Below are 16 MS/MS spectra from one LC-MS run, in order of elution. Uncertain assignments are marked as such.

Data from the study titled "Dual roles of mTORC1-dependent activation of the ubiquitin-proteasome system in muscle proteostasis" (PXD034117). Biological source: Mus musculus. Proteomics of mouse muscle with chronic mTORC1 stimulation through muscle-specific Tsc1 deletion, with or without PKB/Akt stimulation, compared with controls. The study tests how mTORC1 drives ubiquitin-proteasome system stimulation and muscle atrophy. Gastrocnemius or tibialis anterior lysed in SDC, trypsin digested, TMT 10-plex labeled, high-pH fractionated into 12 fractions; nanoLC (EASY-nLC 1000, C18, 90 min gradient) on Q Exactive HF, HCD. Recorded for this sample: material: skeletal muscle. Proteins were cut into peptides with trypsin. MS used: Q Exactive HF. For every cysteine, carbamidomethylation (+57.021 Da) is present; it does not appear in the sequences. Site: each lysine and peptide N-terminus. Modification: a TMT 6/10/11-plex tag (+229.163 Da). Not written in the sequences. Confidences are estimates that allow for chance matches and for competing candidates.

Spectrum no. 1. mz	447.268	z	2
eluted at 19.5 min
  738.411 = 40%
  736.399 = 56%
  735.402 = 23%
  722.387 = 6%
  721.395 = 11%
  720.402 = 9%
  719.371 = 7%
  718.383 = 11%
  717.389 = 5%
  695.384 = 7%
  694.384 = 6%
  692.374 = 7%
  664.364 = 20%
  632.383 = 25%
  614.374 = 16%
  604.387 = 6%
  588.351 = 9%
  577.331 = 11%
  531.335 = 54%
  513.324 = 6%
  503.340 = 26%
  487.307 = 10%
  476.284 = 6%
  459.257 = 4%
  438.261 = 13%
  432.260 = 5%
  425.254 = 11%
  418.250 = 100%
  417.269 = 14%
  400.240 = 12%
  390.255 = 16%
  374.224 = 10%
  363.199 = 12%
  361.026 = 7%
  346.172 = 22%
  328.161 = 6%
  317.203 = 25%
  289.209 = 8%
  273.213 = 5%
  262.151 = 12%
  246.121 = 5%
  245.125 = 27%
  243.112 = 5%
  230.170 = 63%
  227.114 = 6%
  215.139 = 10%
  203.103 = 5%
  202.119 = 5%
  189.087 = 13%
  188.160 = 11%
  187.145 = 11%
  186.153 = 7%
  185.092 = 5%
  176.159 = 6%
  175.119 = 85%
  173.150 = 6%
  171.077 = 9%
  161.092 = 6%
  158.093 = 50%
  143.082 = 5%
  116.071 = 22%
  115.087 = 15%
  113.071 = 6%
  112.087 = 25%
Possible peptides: unidentified

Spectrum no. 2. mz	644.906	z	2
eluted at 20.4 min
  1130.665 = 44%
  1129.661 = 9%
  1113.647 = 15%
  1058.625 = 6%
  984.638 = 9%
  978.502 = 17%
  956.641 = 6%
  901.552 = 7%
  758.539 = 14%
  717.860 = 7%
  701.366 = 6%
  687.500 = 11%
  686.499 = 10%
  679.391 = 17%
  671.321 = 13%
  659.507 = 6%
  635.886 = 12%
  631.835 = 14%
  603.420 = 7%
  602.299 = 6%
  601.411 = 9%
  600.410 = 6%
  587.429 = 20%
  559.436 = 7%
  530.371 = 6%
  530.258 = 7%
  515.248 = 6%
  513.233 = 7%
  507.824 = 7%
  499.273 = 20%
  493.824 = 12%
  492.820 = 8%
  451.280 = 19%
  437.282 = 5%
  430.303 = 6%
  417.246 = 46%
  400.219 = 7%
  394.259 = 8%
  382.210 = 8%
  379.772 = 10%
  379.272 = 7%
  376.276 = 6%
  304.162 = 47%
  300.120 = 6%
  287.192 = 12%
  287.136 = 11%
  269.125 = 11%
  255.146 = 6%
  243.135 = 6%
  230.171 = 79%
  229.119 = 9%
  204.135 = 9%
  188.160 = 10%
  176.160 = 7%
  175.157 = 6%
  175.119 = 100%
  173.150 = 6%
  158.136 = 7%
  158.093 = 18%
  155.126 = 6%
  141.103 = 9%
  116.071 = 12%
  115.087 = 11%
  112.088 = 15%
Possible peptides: unassigned

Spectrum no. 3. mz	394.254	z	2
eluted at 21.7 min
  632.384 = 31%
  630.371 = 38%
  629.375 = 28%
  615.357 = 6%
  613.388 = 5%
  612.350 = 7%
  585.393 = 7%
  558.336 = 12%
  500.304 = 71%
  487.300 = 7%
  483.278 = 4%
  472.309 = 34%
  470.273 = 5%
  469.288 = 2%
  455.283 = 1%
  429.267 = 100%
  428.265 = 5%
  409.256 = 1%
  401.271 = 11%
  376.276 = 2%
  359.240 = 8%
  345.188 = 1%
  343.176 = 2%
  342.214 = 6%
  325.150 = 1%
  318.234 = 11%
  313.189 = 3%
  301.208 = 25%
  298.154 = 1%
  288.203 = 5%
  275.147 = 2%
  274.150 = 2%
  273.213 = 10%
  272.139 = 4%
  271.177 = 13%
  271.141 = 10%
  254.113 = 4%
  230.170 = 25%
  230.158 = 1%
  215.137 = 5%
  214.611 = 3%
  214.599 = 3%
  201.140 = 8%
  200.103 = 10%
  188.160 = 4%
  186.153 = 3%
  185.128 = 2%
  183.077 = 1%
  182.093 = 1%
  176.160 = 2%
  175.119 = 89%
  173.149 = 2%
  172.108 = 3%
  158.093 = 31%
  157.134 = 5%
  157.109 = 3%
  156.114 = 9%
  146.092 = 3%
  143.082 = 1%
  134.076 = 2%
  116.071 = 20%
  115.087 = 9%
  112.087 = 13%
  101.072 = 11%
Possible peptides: not identified

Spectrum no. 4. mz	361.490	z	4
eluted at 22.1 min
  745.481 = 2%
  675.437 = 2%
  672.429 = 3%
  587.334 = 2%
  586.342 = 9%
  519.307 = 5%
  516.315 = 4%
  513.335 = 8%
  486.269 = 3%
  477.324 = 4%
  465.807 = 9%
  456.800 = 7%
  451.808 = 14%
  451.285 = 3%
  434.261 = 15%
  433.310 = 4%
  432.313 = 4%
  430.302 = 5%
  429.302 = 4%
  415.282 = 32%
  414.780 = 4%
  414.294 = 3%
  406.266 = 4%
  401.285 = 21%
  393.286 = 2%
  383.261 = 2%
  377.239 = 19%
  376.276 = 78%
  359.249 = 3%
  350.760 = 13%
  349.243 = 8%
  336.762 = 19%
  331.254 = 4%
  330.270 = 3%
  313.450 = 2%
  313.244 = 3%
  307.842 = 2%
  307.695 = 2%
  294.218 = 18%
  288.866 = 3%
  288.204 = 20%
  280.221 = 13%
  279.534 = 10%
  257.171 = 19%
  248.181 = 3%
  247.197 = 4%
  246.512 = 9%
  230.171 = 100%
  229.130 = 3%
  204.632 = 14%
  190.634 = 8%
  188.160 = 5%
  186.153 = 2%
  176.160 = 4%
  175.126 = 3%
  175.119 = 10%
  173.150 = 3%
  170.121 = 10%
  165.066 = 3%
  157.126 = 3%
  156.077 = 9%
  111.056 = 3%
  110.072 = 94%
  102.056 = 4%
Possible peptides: no confident match

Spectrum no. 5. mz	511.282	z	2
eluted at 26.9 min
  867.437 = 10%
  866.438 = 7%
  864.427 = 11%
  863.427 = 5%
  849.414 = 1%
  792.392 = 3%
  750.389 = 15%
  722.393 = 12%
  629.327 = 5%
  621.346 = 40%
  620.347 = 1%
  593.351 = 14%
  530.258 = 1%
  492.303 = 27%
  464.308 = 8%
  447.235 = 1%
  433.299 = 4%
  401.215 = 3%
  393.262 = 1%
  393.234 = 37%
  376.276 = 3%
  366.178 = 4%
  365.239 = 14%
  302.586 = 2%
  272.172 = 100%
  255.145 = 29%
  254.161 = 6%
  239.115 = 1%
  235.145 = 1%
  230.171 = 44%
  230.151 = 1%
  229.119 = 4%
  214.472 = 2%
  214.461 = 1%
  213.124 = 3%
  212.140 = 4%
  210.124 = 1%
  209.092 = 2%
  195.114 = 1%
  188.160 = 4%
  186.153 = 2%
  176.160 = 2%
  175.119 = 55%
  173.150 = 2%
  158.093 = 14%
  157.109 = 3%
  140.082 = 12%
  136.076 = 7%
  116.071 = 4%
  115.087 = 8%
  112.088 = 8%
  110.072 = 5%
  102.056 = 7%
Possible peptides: no confident match

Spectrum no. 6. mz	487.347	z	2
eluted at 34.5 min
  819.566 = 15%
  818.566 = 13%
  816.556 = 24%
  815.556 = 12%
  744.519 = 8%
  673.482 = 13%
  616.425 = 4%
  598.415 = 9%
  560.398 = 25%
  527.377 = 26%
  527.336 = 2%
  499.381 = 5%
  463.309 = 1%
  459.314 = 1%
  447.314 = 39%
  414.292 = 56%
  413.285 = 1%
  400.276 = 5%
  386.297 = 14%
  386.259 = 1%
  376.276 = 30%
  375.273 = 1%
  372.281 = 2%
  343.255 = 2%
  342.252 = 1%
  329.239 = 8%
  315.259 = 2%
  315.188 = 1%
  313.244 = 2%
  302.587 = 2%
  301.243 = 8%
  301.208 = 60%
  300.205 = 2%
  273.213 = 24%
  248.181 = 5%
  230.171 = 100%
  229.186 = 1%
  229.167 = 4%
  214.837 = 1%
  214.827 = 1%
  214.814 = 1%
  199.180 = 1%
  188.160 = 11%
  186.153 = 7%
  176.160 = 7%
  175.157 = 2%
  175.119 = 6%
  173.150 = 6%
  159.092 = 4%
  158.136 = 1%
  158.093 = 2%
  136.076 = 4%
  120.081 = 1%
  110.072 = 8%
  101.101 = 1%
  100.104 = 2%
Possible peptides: no reliable match

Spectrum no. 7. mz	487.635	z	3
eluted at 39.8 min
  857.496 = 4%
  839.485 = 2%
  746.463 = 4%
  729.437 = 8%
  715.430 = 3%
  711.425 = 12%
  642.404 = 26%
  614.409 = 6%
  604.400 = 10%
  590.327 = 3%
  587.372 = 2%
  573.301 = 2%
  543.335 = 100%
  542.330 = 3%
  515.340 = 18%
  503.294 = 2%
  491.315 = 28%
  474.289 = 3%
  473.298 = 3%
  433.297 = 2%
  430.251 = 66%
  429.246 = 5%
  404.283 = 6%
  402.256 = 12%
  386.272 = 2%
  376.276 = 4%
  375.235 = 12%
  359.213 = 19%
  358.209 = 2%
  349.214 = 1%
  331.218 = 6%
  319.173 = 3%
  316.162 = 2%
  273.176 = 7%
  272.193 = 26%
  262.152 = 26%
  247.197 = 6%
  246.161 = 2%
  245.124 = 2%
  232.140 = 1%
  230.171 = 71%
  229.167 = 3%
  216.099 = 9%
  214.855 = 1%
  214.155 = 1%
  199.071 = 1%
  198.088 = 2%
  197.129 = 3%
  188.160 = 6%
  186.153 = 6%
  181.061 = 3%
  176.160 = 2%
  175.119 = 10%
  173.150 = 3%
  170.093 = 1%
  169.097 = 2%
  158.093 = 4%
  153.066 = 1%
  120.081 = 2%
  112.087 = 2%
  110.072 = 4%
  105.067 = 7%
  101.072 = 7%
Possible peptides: not identified

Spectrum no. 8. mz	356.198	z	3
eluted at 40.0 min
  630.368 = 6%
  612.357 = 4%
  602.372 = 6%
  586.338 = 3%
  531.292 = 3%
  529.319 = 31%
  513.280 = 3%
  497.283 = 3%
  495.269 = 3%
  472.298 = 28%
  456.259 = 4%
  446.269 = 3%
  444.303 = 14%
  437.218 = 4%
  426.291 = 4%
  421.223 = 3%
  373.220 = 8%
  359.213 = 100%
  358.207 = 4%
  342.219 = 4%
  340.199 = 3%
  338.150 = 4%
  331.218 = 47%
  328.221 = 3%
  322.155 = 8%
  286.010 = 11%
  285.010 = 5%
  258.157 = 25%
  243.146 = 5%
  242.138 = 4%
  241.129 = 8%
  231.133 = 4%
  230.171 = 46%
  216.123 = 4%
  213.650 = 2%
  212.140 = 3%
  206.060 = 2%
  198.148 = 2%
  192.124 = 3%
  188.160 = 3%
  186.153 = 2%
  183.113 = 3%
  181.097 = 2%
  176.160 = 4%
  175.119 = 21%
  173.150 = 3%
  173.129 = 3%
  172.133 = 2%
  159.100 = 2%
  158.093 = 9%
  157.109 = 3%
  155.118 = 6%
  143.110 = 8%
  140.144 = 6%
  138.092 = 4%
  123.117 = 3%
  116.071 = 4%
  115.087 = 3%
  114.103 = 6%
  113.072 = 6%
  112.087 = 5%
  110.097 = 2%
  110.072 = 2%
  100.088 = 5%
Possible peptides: none found

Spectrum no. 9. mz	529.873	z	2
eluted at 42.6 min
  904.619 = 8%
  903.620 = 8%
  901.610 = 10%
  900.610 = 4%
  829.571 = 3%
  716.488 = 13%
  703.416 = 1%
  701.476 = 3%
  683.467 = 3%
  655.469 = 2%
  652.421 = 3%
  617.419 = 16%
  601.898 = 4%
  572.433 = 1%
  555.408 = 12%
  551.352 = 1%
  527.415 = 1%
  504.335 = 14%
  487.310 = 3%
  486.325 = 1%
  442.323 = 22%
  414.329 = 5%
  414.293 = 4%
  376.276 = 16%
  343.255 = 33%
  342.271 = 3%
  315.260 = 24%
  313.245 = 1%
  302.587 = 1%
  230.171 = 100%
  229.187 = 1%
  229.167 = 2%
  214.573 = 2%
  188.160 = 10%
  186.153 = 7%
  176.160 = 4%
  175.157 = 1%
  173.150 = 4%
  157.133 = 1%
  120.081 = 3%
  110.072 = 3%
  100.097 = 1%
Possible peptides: no confident match

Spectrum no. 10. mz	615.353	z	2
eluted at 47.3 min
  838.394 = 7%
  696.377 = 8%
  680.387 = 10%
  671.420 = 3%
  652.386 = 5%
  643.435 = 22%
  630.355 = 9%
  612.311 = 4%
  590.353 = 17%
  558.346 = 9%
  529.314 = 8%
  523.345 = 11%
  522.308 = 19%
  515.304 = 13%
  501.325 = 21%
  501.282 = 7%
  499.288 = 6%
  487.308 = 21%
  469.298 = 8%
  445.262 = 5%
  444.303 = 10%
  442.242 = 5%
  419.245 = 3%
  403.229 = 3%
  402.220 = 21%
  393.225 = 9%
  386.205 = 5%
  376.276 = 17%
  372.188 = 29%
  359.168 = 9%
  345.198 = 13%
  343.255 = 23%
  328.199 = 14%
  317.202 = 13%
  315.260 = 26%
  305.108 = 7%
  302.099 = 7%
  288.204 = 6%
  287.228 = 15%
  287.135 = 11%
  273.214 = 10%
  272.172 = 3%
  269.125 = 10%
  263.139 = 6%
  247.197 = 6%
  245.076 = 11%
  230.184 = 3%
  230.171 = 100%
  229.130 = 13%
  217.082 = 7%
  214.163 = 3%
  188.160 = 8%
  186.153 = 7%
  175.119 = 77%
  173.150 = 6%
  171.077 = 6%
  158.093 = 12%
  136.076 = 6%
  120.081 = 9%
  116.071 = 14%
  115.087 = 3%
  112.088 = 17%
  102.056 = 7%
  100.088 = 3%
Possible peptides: no reliable match

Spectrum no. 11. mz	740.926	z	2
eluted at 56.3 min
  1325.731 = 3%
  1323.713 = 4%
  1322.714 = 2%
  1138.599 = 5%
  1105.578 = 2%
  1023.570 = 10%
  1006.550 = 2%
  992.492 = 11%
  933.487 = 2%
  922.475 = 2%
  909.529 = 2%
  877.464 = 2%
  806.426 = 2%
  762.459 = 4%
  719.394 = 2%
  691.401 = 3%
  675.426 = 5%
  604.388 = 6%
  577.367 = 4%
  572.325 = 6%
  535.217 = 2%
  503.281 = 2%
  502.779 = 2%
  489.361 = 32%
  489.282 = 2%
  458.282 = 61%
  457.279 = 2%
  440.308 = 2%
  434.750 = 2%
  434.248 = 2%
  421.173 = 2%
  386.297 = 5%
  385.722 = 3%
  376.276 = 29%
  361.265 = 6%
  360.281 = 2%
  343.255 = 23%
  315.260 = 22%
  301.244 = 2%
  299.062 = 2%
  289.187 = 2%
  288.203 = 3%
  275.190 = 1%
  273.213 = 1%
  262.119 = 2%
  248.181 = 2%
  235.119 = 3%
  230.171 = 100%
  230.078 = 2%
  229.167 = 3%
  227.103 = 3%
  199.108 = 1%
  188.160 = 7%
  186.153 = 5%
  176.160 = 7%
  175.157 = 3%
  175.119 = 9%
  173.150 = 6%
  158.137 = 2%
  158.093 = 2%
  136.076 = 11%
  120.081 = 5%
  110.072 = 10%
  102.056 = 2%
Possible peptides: no reliable match

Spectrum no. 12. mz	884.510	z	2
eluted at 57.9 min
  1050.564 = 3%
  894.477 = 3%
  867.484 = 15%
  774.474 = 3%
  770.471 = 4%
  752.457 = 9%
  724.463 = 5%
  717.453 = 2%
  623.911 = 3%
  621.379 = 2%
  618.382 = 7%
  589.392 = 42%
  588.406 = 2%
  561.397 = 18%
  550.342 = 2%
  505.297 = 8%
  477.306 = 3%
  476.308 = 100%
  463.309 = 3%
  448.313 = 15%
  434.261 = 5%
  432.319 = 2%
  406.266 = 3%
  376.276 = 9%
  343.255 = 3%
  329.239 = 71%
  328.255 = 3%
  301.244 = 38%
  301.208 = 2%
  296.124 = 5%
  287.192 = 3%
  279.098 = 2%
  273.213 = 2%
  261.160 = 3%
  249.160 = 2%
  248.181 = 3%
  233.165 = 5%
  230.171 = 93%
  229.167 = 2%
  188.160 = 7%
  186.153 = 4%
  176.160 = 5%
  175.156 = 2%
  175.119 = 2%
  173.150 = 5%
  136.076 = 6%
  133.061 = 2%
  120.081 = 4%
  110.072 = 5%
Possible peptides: none found

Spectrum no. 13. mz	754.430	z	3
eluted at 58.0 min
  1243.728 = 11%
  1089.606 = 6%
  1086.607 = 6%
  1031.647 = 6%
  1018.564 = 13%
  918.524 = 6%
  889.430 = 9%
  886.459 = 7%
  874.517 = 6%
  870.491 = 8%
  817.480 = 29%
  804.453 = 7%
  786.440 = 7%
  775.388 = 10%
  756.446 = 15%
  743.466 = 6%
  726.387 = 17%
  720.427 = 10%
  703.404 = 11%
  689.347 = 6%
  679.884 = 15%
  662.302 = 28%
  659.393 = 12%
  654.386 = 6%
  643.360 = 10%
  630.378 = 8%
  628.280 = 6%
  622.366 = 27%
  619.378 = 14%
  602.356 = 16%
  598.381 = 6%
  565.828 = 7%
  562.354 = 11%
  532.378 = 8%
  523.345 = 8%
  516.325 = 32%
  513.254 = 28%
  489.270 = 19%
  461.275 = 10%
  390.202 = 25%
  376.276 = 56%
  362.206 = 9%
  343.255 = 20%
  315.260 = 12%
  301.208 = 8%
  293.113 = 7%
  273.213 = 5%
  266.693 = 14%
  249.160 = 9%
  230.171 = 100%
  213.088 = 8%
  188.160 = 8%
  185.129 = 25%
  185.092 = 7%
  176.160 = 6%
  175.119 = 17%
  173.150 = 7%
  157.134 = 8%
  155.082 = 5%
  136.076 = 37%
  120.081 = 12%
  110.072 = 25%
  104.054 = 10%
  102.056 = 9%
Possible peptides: {"CVLTTVDPDTGIIDRK": 0.98}
Fragment assignments: 230.171 is intact tag | 266.693 is y2++ | 362.206 is a1+ | 376.276 is y1+ | 390.202 is b1+ | 461.275 is a2+ | 489.270 is b2+ | 516.325 is y7++ | 532.378 is y2+ | 602.356 is b3+ | 622.366 is y9++ | 630.378 is y3-NH3+ | 679.884 is y10++ | 703.404 is b4+ | 743.466 is y4-NH3+ | 786.440 is b5-H2O+ | 804.453 is b5+ | 1031.647 is y7+ | 1243.728 is y9+
Probable co-eluting peptide: MEGDLNEMEIQLNHSNR, 3+, precursor 753.70. Ions: 175.119 is y1+ | 513.254 is y4+ | 662.302 is b4+ | 775.388 is b5+ | 889.430 is b6+

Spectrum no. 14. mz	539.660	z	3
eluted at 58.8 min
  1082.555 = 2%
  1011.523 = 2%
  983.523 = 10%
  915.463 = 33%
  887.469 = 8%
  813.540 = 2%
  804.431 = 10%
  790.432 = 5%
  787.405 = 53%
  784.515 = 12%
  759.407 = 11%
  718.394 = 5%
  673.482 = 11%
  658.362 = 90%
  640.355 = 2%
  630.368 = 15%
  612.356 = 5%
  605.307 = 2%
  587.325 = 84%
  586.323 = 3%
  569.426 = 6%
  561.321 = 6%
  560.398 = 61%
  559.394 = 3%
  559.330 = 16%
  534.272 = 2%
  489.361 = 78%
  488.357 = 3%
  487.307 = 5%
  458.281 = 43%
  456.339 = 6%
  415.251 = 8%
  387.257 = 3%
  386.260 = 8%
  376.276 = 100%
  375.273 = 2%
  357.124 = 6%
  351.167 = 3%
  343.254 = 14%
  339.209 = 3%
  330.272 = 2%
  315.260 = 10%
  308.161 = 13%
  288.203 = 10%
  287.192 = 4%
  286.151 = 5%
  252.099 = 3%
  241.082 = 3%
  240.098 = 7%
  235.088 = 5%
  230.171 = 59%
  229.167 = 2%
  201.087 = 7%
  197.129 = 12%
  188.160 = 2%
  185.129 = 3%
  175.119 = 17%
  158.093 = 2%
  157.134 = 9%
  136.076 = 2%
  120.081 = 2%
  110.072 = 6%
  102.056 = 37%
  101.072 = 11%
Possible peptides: unidentified

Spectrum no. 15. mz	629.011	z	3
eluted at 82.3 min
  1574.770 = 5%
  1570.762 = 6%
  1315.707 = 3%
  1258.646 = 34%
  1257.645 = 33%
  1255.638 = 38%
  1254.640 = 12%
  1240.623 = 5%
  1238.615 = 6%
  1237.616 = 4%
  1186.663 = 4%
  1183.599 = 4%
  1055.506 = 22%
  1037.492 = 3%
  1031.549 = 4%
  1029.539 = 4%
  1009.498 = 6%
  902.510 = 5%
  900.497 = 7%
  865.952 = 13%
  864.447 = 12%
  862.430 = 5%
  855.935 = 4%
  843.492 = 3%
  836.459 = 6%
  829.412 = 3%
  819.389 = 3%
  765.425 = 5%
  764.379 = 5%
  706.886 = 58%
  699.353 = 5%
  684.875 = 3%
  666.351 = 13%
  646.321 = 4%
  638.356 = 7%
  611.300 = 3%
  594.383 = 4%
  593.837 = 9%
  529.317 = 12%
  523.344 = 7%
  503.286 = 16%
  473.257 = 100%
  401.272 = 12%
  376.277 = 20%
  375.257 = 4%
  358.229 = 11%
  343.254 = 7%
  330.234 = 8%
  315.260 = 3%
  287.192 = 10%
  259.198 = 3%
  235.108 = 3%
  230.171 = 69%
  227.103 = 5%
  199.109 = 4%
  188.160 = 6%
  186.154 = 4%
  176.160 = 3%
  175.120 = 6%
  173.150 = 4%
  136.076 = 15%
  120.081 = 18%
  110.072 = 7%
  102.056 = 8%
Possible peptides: unidentified

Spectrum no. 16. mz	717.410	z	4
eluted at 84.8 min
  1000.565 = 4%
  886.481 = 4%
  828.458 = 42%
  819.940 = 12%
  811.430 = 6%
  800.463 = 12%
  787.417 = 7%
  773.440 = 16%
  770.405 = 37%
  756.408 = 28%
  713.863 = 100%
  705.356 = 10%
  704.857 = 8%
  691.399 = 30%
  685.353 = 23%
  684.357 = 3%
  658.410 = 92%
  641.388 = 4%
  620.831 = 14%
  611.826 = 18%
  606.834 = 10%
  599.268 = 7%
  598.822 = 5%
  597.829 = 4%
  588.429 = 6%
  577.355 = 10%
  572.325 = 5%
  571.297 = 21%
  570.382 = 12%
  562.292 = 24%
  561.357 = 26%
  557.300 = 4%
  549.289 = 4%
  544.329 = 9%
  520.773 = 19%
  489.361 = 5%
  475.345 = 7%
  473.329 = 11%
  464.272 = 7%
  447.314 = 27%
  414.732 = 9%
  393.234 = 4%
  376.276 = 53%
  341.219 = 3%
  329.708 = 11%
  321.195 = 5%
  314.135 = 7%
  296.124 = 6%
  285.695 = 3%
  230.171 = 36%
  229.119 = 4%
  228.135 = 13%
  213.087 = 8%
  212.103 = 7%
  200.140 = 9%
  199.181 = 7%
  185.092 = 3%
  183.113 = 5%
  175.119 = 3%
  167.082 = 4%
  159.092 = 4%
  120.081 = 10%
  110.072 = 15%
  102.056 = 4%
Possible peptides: no confident match
Seems to contain ions of: YALNHPDTVEGLVLINIDPNAK, 4+, precursor 716.91. Ions: 376.276 is y1+ | 447.314 is y2+ | 464.272 is b2+ | 561.357 is y3+ | 577.355 is b3+ | 658.410 is y4+ | 691.399 is b4+ | 773.440 is y5+ | 828.458 is b5+ | 1000.565 is y7+